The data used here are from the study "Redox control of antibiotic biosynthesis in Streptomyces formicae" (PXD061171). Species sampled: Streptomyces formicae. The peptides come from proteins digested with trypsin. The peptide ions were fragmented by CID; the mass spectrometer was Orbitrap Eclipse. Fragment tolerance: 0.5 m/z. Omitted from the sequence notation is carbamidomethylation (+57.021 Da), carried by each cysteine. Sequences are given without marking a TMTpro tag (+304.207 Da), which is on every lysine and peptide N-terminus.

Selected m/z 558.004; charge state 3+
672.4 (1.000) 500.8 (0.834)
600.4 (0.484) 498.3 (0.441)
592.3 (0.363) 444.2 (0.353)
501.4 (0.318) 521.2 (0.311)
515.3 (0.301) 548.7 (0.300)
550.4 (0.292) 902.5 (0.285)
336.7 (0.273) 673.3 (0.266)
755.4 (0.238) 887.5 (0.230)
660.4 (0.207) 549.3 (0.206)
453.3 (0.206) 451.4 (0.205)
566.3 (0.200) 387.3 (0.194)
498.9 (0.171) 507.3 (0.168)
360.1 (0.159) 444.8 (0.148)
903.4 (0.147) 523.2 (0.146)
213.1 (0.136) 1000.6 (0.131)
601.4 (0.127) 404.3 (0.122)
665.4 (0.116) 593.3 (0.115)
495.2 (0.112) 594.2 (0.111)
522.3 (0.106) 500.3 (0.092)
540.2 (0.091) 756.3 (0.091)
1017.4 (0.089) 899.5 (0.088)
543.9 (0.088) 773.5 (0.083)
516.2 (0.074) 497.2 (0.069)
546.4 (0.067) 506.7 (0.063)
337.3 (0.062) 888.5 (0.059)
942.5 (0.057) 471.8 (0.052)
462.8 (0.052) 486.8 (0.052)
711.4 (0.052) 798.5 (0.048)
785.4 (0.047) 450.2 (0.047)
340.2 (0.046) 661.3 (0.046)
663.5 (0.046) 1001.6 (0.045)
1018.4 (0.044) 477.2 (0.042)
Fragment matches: 672.4: y6+ | 336.7: y6++ | 785.4: y7+ | 899.5: y8+ | 450.2: y8++ | 507.3: y9++ | 660.4: b3+ | 773.5: b4+ | 887.5: b5+ | 1000.6: b6+ | 500.8: b6++ | 549.3: b7++ | 661.3: b3+ M+1 | 673.3: y6+ M+1 | 888.5: b5+ M+1 | 1001.6: b6+ M+1
Suggested sequence: EIILNLPATVER
ID confidence: strong, 90%
Modified residues: only the fixed ones; Share of listed intensity explained: 33%; Backbone bonds with an ion: 5 of 11; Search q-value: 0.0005; Protein match: 2-isopropylmalate synthase (leuA, A0ABY3WQZ7); Position in protein: 228-239; Measured neutral mass: 1670.990 Da; Order not fixed by the main ion series: E1-I3, A8-R12